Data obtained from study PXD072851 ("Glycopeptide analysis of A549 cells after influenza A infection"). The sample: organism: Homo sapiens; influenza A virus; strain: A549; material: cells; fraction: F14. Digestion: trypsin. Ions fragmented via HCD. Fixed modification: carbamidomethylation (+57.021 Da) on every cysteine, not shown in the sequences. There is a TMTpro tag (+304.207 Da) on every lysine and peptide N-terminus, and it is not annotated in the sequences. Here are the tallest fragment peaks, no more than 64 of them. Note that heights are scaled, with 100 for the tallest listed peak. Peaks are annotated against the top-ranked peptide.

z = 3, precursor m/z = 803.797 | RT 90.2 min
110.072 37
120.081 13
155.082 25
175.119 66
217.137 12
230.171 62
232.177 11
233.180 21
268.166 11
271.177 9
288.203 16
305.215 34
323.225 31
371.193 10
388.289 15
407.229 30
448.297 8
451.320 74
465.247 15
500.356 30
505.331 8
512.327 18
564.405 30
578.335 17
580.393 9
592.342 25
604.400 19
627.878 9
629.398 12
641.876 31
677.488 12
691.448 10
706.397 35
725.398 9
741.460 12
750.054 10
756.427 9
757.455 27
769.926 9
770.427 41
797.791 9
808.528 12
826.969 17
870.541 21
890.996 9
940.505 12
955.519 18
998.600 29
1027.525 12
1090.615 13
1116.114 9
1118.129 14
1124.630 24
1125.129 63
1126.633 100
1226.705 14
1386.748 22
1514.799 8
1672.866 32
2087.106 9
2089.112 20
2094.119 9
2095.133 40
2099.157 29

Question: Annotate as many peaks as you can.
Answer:
| m/z | ion |
|---|---|
| 175.119 | y1 |
| 288.203 | y2 |
| 500.356 | y4 |
| 629.398 | y5 |
| 757.455 | y6 |
| 870.541 | y7 |
| 998.600 | y8 |
| 1226.705 | y10 |
| 1386.748 | y11 |
| 1514.799 | y12 |
| 1672.866 | y14 |
| 448.297 | b3++ |
| 512.327 | b4++ |
| 592.342 | b5++ |
| 641.876 | b6++ |
| 706.397 | b7++ |
| 770.427 | b8++ |
| 826.969 | b9++ |
| 890.996 | b10++ |
| 955.519 | b11++ |
| 1118.129 | b14++ |
| 271.177 | y2-NH3 |
| 797.791 | prec-H2O+++ |
| 371.193 | int(EQI) |
| 305.215 | tag ion |

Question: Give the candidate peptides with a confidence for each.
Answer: KGTQCVEQIQELVLR (confidence 99%)

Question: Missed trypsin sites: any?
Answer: 1; cleavage was missed after K1.

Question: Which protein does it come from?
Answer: BRCA2 and CDKN1A-interacting protein (BCCIP, Q9P287, Homo sapiens), residues 137 to 151.